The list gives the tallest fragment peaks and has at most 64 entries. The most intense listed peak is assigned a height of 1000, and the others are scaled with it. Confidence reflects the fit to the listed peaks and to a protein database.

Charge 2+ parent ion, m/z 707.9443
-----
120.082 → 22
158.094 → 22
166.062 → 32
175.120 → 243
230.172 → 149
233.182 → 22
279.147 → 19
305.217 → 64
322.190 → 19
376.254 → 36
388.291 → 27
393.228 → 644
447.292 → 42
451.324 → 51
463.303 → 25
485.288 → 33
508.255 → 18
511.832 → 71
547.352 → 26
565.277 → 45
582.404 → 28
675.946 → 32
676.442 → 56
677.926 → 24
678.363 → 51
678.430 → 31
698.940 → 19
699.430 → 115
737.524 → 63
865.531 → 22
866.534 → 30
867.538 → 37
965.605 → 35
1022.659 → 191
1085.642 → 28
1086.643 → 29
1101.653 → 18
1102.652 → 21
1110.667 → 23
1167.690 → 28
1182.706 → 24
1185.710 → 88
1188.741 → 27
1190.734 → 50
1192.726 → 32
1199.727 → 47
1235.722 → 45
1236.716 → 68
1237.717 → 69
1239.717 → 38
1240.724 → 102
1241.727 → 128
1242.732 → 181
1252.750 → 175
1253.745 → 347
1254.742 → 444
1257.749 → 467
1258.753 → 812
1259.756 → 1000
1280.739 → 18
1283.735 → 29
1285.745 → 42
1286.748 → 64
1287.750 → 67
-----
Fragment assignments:
120.082 F immonium
158.094 y1-NH3
175.120 y1
305.217 intact tag
322.190 y2
393.228 y3
508.255 y4
511.832 b4^2
547.352 b5^2
565.277 y5
678.363 y6
698.940 parent-H2O^2
699.430 parent-NH3^2
737.524 b1
1022.659 b4
Suggested sequence: (tmtpro)-K(tmtpro)IGDAFR
Reliability: 0.99
PTMs: a TMTpro tag on the N-terminus and a TMTpro tag on K1 | Chemical formula: C52[13C]14H109N13[15N]4O16 | Theoretical neutral mass: 1413.8589 Da | Error: +10.7 ppm | Explained intensity: 24% | Bonds covered: 6 of 6 | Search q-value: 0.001 | Taxon: Mus musculus | Observed mass: 1413.874 Da | Residues whose order the peaks leave open: none

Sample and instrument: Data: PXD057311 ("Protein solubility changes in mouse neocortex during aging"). Species sampled: Mus musculus. Protein digestion was performed with trypsin. Acquisition details: instrument Orbitrap Exploris 480, fragmentation HCD.